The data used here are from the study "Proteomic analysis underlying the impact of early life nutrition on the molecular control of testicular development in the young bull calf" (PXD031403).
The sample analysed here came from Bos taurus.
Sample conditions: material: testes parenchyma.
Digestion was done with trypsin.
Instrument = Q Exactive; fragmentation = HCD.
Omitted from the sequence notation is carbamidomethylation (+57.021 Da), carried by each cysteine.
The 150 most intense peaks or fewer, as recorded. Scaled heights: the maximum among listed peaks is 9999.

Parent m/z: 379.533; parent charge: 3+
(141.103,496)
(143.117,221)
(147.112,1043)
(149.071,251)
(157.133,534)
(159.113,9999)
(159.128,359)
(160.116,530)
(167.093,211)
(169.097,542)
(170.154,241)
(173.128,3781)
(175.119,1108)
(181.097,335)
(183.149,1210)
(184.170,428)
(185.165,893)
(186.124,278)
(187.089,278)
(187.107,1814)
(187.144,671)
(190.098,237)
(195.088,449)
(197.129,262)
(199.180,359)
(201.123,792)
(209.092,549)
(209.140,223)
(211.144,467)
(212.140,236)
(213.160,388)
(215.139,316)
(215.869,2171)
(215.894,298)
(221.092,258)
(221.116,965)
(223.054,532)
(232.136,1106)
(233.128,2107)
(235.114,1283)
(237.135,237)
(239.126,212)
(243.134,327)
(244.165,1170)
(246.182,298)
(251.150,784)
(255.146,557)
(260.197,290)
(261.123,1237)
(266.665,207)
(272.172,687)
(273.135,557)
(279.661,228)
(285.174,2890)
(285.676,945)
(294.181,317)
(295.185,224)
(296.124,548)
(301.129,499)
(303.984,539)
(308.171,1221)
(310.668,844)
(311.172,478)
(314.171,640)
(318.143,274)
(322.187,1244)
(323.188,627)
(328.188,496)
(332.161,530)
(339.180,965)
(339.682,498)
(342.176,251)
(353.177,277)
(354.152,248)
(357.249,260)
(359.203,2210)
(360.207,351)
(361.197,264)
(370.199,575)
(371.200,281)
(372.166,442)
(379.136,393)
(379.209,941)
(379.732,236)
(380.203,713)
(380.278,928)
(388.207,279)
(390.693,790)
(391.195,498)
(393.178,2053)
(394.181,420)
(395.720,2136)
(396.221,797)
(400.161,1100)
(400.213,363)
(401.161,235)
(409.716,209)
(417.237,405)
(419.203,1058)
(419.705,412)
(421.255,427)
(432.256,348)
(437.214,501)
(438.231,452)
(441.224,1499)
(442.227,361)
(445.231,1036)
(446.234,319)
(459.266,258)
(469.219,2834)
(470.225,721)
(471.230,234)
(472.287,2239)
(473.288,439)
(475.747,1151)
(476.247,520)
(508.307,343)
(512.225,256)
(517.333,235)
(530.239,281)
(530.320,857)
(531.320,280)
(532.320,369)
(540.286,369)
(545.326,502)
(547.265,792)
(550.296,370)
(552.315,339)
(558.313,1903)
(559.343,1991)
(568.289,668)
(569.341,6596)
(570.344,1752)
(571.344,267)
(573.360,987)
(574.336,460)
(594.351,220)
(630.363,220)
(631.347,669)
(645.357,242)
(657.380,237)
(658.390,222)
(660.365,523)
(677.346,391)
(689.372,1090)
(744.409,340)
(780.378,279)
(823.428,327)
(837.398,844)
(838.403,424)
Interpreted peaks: y_3 +YGG = 296.124, y_4 +P = 393.178, y_5 +H = 530.239, y_7 +HL = 780.378, y_7 2+ = 390.693, y_8 +G = 837.398, y_8 2+ = 419.203, y_9 2+ +I = 475.747, b_2 +SV = 187.107, b_7 = 744.409, b_2-H2O = 169.097, a_2 = 159.113, int. IGH = 308.171, int. PYG = 318.143, int. HLH = 388.207, int. IGHL = 421.255, int. GHLH = 445.231, a_2 iso1 = 160.116, y_7 2+ iso1 = 391.195, y_4 iso1 = 394.181, y_8 2+ iso1 = 419.705, int. GHLH iso1 = 446.234, y_9 2+ iso1 = 476.247, y_8 iso1 = 838.403
Best candidate: SVIGHLHPYGG 0.99
Mods: none
Backbone bonds with an ion: 6 of 10
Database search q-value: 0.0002
Residues whose order the peaks leave open: S1-V2, H5-L6, Y9-G11